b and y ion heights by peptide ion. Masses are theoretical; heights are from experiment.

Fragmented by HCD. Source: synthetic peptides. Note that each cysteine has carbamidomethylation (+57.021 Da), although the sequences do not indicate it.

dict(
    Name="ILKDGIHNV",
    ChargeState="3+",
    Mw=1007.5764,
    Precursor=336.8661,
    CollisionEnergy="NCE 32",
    ions=[(118.0863, 113, "y1"), (227.1754, 52, "b2"), (232.1292, 270, "y2"), (369.1881, 999, "y3"), (389.2345, 39, "b7²⁺"), (391.7114, 240, "y7²⁺"), (448.2534, 80, "y8²⁺"), (482.2722, 40, "y4"), (527.3188, 77, "b5"), (539.2936, 270, "y5"), (640.4028, 31, "b6"), (654.3206, 865, "y6"), (782.4155, 336, "y7")]
)

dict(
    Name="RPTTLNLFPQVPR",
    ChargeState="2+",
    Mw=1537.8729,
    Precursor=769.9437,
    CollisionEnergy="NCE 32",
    ions=[(175.1190, 503, "y1"), (272.1717, 340, "y2"), (472.2716, 169, "b8²⁺"), (596.3515, 230, "y5"), (796.4676, 254, "b7"), (943.5359, 723, "b8"), (970.5469, 198, "y8"), (1168.6473, 424, "b10"), (1267.7157, 518, "b11"), (1364.7686, 163, "b12"), (1382.7791, 999, "y12")]
)

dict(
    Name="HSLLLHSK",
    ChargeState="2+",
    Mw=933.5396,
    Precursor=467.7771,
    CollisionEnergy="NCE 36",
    ions=[(147.1128, 281, "y1"), (225.0982, 999, "b2"), (234.1448, 638, "y2"), (338.1823, 354, "b3"), (351.2083, 108, "b6²⁺"), (371.2037, 573, "y3"), (394.7243, 36, "b7²⁺"), (451.2664, 550, "b4"), (484.2878, 157, "y4"), (564.3504, 607, "b5"), (597.3719, 87, "y5"), (701.4093, 21, "b6"), (710.4559, 127, "y6"), (797.4880, 247, "y7")]
)

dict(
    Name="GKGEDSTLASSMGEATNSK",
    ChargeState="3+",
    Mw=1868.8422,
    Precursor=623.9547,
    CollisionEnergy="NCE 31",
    ions=[(147.1128, 79, "y1"), (186.1237, 63, "b2"), (234.1448, 89, "y2"), (338.1508, 19, "b7²⁺"), (348.1878, 121, "y3"), (372.1878, 32, "b4"), (394.6929, 19, "b8²⁺"), (419.1922, 33, "y8²⁺"), (430.2114, 37, "b9²⁺"), (449.2354, 175, "y4"), (473.7274, 26, "b10²⁺"), (487.2147, 36, "b5"), (517.2435, 12, "b11²⁺"), (520.2725, 265, "y5"), (649.3151, 136, "y6"), (675.2944, 213, "b7"), (706.3366, 999, "y7"), (788.3785, 229, "b8"), (837.3771, 246, "y8"), (859.4156, 154, "b9"), (924.4091, 133, "y9"), (946.4476, 57, "b10"), (1011.4412, 160, "y10"), (1033.4796, 90, "b11"), (1082.4783, 61, "y11")]
)